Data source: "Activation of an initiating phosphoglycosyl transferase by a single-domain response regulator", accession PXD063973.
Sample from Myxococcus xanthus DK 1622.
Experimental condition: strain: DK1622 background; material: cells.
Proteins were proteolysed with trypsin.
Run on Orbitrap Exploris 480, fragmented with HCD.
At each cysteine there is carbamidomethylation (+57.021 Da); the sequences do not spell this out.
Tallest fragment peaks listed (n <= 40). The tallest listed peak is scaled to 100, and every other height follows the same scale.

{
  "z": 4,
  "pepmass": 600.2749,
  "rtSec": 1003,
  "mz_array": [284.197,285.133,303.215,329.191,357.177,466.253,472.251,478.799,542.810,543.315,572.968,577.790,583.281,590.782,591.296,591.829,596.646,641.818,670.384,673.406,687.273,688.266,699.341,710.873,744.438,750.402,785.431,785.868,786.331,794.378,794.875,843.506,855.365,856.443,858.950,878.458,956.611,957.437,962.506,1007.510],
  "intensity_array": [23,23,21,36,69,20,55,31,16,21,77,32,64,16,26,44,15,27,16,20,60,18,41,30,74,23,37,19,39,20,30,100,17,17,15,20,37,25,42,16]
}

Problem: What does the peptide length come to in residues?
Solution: 22 residues.

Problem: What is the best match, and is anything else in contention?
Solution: FHESGEVSQDGAFEQGNLHGPR
Match confidence: 0.99

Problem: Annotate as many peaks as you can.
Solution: 687.273 b6+, 699.341 y13++, 786.331 b7+, 329.191 y3+, 577.790 y10++, 641.818 y12++, 285.133 b2+, 750.402 y7+, 878.458 y8+, 466.253 y4+, 855.365 b8-H2O+, 1007.510 y9+

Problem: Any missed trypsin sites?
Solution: Zero missed sites.

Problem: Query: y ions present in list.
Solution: y3, y4, y7, y8, y9, y10, y12 and y13.